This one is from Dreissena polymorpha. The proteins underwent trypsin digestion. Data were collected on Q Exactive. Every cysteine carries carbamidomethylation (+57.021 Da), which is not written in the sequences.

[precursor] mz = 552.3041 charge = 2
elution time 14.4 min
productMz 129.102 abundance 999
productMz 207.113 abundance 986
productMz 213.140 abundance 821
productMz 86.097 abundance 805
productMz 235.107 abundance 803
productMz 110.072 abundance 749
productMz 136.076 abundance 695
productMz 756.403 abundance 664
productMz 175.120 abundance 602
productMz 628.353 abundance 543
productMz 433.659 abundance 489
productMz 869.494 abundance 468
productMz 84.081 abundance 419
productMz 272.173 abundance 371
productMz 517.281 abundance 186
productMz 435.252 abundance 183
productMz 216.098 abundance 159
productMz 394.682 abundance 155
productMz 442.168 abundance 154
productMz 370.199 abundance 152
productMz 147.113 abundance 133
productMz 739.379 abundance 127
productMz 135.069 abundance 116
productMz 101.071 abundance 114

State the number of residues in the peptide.
Peptide length = 9 residues.

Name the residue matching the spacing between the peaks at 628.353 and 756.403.
The match is glutamine (Q): gap 128.050, residue mass 128.059.

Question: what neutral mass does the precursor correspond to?
That works out to 1102.594 Da: (m/z − 1.00728) × 2.

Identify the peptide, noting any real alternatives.
1) AYLQNNKPR - 0.98

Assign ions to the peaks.
84.08 -> imm(K-NH3), 86.10 -> imm(L/I), 101.07 -> imm(Q), 136.08 -> imm(Y), 175.12 -> y1, 207.11 -> a2, 235.11 -> b2, 272.17 -> y2, 370.20 -> y6-NH3^2+, 435.25 -> y7^2+, 628.35 -> y5, 739.38 -> y6-NH3, 756.40 -> y6, 869.49 -> y7

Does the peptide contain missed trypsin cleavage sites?
No, none.

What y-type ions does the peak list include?
y1, y2, y5, y6 and y7.

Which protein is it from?
non-specific protein-tyrosine kinase (DPMN_104811, A0A9D4H8F9), residues 473 to 481; it is shared, with other genes numbering 1.